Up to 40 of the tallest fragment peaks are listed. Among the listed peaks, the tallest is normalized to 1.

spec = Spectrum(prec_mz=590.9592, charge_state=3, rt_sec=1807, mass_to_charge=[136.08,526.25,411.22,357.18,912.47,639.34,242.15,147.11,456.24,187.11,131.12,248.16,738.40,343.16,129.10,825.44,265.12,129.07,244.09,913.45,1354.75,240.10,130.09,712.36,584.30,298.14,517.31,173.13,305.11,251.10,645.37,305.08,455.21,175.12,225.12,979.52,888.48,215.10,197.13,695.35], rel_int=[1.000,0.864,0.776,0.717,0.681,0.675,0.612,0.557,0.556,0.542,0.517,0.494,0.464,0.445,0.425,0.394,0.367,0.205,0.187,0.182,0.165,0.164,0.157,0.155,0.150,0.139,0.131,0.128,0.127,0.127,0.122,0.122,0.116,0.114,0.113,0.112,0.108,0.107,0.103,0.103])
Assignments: y1-H2O (129.10) | y1-NH3 (130.09) | imm Y (136.08) | y1 (147.11) | internal-SV (187.11) | internal-DV (215.10) | b2-NH3 (225.12) | b2 (242.15) | internal-QD (244.09) | y2 (248.16) | internal-YT (265.12) | internal-QDV (343.16) | b3 (357.18) | y3 (411.22) | b4 (456.24) | y4 (526.25) | b5 (584.30) | y5 (639.34) | b6-NH3 (695.35) | b6 (712.36) | y6 (738.40) | y7 (825.44) | y8 (912.47)
Peptide: IQDVQQM[Oxidation]SSVIDYTK
Confidence: very strong, 99%
Mods: oxidation on M7
Molecular formula: C75H123N19O28S
Share of listed intensity explained: 80%
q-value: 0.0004
Precursor neutral mass: 1769.856 Da
Order not shown by the fragments: I1-Q2

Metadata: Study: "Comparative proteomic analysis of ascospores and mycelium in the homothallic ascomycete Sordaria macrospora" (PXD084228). The sample was taken from Sordaria macrospora. Sample details: genotype: wild type; medium: SWG medium. The sample was digested using trypsin. The peptide ions were fragmented by HCD; the mass spectrometer was Q Exactive HF.